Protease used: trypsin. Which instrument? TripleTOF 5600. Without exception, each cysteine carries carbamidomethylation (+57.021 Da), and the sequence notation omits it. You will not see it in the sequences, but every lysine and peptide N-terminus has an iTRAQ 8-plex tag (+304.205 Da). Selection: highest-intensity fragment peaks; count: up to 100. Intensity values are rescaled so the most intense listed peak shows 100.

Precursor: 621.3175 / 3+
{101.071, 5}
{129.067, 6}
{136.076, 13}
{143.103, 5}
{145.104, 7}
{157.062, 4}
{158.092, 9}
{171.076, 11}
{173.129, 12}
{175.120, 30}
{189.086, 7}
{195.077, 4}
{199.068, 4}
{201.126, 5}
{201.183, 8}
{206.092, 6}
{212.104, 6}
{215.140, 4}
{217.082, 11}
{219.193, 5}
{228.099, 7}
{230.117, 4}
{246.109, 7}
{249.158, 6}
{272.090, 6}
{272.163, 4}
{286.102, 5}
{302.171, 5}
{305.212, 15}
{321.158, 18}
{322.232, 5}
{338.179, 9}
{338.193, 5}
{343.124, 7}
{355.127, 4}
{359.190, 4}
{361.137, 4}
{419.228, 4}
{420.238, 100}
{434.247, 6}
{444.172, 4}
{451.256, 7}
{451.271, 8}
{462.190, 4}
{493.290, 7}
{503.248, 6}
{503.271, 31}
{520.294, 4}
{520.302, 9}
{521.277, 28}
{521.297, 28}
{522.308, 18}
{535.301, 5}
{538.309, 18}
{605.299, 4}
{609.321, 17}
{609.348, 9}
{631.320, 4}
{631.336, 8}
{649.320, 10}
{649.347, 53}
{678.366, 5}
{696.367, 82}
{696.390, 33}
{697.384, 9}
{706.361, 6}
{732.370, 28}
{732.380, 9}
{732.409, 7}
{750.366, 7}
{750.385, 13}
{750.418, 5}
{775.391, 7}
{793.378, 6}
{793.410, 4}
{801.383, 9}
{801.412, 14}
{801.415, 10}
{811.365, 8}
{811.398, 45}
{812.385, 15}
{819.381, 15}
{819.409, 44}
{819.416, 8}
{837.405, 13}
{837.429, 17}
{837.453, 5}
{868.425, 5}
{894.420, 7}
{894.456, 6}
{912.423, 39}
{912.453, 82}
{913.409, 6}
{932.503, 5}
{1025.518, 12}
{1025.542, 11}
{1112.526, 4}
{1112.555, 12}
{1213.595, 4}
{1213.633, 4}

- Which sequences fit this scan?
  {"DTQTSITDSSALYR": "near certain, 99%"}

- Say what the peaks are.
  175.120 y1 +R, 338.179 y2 +Y, 451.271 y3 +L, 522.308 y4 +A, 696.367 y6 +SS, 811.398 y7 +D, 912.453 y8 +T, 1025.518 y9 +I, 1112.555 y10 +S, 1213.595 y11 +T, 420.238 b1 +D, 521.297 b2 +T, 649.347 b3 +Q, 750.385 b4 +T, 837.429 b5 +S, 158.092 y1-NH3, 321.158 y2-NH3, 434.247 y3-NH3, 678.366 y6-H2O, 793.378 y7-H2O, 894.420 y8-H2O, 503.271 b2-H2O, 631.336 b3-H2O, 732.380 b4-H2O, 819.416 b5-H2O, 932.503 b6-H2O, 493.290 a2, 171.076 int TS-H2O, 189.086 int TS, 215.140 int IT, 217.082 int TD, 228.099 int SSA-H2O, 246.109 int SSA, 272.163 int SAL, 302.171 int TSI, 361.137 int DSSA, 101.071 imm. Q, 136.076 imm. Y, 305.212 tag ion